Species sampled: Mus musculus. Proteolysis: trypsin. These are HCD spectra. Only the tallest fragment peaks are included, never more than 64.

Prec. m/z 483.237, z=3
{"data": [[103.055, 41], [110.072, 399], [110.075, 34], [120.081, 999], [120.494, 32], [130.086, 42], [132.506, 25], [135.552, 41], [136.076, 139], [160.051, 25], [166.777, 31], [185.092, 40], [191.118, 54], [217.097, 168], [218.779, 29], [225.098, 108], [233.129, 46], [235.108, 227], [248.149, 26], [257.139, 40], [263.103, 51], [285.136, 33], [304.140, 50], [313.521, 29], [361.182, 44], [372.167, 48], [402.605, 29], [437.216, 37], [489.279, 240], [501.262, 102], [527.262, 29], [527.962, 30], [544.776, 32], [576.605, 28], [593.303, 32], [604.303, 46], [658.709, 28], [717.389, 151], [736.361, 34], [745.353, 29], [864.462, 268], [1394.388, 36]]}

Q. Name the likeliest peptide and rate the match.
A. FDPSHFLDERGK 0.99

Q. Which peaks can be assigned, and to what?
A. imm. F = 120.081; imm. H = 110.072; y7 = 864.462; y4 = 489.279; a2 = 235.108; y6 = 717.389; internal SH = 225.098; y8++ = 501.262; b2 = 263.103; internal SHF = 372.167; y5 = 604.303; y1-NH3 = 130.086; internal HF-CO = 257.139; internal PS = 185.092; internal HF = 285.136; y9++ = 544.776; y10++ = 593.303